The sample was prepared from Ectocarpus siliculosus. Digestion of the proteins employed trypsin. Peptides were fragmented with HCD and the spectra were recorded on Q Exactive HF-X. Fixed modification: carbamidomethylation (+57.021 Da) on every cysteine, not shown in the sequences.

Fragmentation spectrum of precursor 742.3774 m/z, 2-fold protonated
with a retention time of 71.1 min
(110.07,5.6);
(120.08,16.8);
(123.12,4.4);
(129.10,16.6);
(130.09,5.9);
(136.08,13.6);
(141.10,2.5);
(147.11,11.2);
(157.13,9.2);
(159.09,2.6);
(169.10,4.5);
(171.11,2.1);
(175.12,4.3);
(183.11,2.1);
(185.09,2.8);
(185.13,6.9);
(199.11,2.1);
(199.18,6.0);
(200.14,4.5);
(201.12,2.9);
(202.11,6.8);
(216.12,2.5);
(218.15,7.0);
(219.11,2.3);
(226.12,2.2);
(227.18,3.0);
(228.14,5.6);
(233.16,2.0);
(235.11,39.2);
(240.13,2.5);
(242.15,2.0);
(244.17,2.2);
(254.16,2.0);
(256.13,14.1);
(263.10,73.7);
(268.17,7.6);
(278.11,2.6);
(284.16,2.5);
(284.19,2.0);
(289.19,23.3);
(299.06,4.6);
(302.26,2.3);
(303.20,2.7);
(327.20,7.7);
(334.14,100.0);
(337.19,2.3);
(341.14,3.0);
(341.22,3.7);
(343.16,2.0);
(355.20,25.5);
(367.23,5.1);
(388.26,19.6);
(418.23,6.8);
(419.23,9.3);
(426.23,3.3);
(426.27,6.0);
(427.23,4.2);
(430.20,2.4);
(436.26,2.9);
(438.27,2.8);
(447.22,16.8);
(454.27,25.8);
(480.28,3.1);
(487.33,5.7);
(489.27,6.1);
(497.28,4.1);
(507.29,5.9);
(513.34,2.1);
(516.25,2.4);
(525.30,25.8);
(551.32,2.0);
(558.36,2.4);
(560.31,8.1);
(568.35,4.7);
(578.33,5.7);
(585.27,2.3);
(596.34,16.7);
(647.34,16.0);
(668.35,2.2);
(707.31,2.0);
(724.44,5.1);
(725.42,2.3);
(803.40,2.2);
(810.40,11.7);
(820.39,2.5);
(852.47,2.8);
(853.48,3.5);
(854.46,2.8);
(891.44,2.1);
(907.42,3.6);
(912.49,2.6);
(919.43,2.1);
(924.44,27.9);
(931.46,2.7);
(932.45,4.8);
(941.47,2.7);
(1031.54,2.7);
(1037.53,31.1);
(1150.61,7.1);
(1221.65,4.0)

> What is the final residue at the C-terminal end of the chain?
Lysine, K.

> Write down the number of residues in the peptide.
Peptide length = 14 residues.

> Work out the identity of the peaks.
147.11 is y1+ +K, 218.15 is y2+ +A, 289.19 is y3+ +A, 418.23 is y4+ +E, 489.27 is y5+ +A, 647.34 is y7+ +SA, 810.40 is y8+ +Y, 1037.53 is y10+ +IN, 1150.61 is y11+ +I, 1221.65 is y12+ +A, 263.10 is b2+ +DF, 334.14 is b3+ +A, 447.22 is b4+ +I, 560.31 is b5+ +I, 924.44 is b8+ +NYS, 129.10 is y1-H2O+, 130.09 is y1-NH3+, 200.14 is y2-H2O+, 201.12 is y2-NH3+, 820.39 is b7-NH3+, 907.42 is b8-NH3+, 235.11 is a2+, 419.23 is a4+, 157.13 is int AI-CO, 185.13 is int AI, 199.18 is int II-CO, 219.11 is int FA, 227.18 is int II, 228.14 is int IN, 278.11 is int NY, 341.22 is int IIN, 343.16 is int AAEA, 120.08 is Imm-F, 136.08 is Imm-Y

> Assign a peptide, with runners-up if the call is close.
DFAIINYSAAEAAK
Probability: 99%

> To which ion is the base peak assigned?
The peak at m/z 334.14 is the ion b3+, which here means the first 3 residues (DFA), charge 1+.

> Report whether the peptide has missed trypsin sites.
No missed sites.

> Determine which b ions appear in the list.
b2, b3, b4, b5 and b8.